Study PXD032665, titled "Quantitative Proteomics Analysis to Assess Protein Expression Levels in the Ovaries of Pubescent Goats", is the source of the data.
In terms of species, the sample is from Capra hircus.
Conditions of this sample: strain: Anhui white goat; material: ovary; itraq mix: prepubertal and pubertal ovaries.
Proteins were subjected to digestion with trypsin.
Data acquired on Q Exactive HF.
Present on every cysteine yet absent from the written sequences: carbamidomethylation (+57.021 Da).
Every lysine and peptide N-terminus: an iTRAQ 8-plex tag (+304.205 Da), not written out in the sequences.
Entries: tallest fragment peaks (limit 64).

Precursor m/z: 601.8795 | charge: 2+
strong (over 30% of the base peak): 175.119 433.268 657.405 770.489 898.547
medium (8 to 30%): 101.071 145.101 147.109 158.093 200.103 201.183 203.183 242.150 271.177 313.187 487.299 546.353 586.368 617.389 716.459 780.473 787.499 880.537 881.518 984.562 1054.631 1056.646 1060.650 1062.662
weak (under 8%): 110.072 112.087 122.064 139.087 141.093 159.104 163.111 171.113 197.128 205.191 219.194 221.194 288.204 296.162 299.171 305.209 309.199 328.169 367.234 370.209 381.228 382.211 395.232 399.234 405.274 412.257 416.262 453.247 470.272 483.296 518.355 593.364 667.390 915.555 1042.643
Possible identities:
1. QLAVAQLR (0.99)
Modified residues: only the fixed ones
Molecular formula: C46[13C]7H95N16[15N]O14
Calculated monoisotopic mass: 1201.7450 Da
Intensity explained: 51%
Stretches of unproven order: none
Identified fragments: 101.071 = Q immonium, 112.087 = R-NH3 immonium, 158.093 = y1-NH3, 171.113 = AV internal, 175.119 = y1, 200.103 = AQ internal, 242.150 = QL internal, 271.177 = y2-NH3, 288.204 = y2, 299.171 = VAQ internal, 313.187 = AQL internal, 370.209 = AVAQ internal, 399.234 = y3-NH3, 405.274 = a1, 412.257 = VAQL internal, 416.262 = y3, 433.268 = b1, 470.272 = y4-NH3, 487.299 = y4, 518.355 = a2, 546.353 = b2, 586.368 = y5, 593.364 = prec-NH3++, 617.389 = b3, 657.405 = y6, 716.459 = b4, 770.489 = y7, 787.499 = b5, 915.555 = b6